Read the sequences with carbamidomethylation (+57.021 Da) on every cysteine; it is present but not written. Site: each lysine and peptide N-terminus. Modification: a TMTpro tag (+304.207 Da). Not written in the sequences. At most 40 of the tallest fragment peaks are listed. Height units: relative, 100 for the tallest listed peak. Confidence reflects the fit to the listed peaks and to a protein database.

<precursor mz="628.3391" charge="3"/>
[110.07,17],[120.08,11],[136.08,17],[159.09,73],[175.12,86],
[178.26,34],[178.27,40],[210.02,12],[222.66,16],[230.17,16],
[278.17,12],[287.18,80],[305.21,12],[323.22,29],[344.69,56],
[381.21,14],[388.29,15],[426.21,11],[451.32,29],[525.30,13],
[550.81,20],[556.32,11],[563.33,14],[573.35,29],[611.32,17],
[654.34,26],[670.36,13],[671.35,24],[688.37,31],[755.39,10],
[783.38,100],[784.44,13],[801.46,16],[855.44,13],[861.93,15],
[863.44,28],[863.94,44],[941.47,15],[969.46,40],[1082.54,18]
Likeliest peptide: GYEEWLLN[Deamidated]EIRR
Est. probability: 99%
Alternative assignments: none
Modifications: deamidation on N8
Elemental formula: C79[13C]7H132N20[15N]2O25
Backbone bonds with an ion: 9 of 11
Observed mass: 1881.995 Da
Identified fragments: y1 175.12, y3++ 222.66, y4 573.35, y4++ 287.18, y5 688.37, y5++ 344.69, y6 801.46, y8++ 550.81, b2 525.30, b3 654.34, b4 783.38, b5 969.46, b6 1082.54, y4-NH3 556.32, y4-H2O++ 278.17, y5-H2O 670.36, y5-NH3 671.35, y6-NH3 784.44, a4 755.39, a5 941.47, imm. Y 136.08, imm. W 159.09, cleaved tag 305.21

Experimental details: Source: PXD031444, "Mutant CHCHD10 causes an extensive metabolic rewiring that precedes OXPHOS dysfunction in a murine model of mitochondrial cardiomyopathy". Sample source (organism): Mus musculus. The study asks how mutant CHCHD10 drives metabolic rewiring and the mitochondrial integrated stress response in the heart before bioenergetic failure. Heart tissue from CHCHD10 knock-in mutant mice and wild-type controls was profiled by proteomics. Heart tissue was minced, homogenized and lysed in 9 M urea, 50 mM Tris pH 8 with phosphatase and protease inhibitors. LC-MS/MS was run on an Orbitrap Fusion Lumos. Experimental condition: material: heart. Digestion of the proteins employed trypsin. Instrument: Orbitrap Fusion Lumos; fragmentation: HCD.